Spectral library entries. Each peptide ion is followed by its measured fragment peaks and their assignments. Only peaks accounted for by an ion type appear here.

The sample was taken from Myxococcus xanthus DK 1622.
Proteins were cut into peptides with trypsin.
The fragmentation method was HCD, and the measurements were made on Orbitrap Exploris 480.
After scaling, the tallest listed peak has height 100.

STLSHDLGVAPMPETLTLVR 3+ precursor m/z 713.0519
928.548[100] <y8>
464.777[51] <y8²⁺>
981.500[50] <b10>
910.464[30] <b9>
1156.641[26] <y10>
811.396[21] <b8>
702.449[17] <y6>
1209.590[12] <b12>
1059.604[9] <y9>
455.777[8] <y8-H2O²⁺>
831.502[8] <y7>
539.783[7] <b11²⁺>
754.370[7] <b7>
963.477[7] <b10-H2O>
641.294[6] <b6>
579.324[6] <y10²⁺+i>
488.321[6] <y4>
614.338[5] <y11²⁺>
578.825[5] <y10²⁺>
491.250[5] <b10²⁺>
387.269[4] <y3>
Confidence in the match: 99%

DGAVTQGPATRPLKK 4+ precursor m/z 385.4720
484.310[100] <y9²⁺>
455.796[81] <y8²⁺>
304.200[45] <y8³⁺>
539.824[40] <y10-NH3²⁺>
407.270[38] <y7²⁺>
343.162[31] <b4>
426.196[21] <b5-H2O>
813.529[19] <y7>
371.752[17] <y6²⁺>
444.210[15] <b5>
742.494[13] <y6>
598.861[12] <y11²⁺>
539.331[11] <y10-H2O²⁺>
548.334[10] <y10²⁺>
446.790[10] <y8-H2O²⁺>
315.168[9] <a4>
398.264[9] <y7-H2O²⁺>
275.209[7] <y2>
Confidence in the match: 99%

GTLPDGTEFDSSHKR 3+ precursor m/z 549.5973
688.315[100] <y12²⁺>
459.213[55] <y12³⁺>
582.276[22] <y10²⁺>
639.789[21] <y11²⁺>
254.150[17] <b3-H2O>
876.434[11] <y7>
679.310[11] <y12-H2O²⁺>
614.345[9] <y5>
729.362[8] <y6>
744.854[7] <y13²⁺>
1005.478[7] <y8>
1278.567[6] <y11>
1163.546[6] <y10>
496.906[5] <y13³⁺>
307.672[5] <y5²⁺>
270.109[4] <internal PDG>
Confidence in the match: 99%